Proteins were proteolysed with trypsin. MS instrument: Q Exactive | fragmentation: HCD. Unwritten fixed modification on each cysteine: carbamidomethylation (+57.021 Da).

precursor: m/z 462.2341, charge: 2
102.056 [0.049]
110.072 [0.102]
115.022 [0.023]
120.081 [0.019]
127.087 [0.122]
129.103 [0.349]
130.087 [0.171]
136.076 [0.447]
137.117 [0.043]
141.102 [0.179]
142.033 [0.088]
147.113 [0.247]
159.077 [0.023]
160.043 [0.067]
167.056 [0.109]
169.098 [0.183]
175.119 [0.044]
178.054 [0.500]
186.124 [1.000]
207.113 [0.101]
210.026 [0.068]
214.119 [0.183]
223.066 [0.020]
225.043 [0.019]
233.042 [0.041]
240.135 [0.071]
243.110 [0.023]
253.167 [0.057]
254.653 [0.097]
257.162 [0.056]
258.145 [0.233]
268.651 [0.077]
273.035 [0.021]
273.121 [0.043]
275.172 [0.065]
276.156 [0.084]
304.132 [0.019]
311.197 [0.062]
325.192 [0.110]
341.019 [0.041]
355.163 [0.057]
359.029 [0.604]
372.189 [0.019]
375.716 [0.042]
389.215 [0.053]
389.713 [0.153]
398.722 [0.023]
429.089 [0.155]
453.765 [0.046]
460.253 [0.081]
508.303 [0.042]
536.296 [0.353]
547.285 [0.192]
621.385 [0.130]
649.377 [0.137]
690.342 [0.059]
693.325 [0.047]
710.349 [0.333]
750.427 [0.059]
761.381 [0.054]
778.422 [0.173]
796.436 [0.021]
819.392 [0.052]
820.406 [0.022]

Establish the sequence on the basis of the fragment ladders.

The precursor at m/z 462.2341, charge 2+, has a neutral mass of 922.454 Da.

Start at 19.018 (water plus a proton) and follow the y series from the C-terminus:
y1 147.113: +128.095 = K
y2 275.172: +128.059 = Q
y3 389.215: +114.043 = N
y4 460.253: +71.038 = A
y5 547.285: +87.032 = S
y6 710.349: +163.064 = Y
End of the y ladder to MH+: 213.11 = a gap that may be G + R, or N + V (this step gives no order)

Partial sequence: [213.11]YSANQK.

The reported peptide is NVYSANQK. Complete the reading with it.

NV accounts for the 213.11 gap (calc. 213.111).
The whole peptide comes to 922.451 Da, against 922.454 measured.

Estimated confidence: 99%
Fragment annotation:
y_1: 147.113
y_2: 275.172
y_3: 389.215
y_4: 460.253
y_5: 547.285
y_6: 710.349
b_2: 214.119
y_1-H2O: 129.103
y_1-NH3: 130.087
y_2-H2O: 257.162
y_2-NH3: 258.145
y_3-NH3: 372.189
y_6-NH3: 693.325
a_2: 186.124
internal-SAN: 273.121
imm(Y): 136.076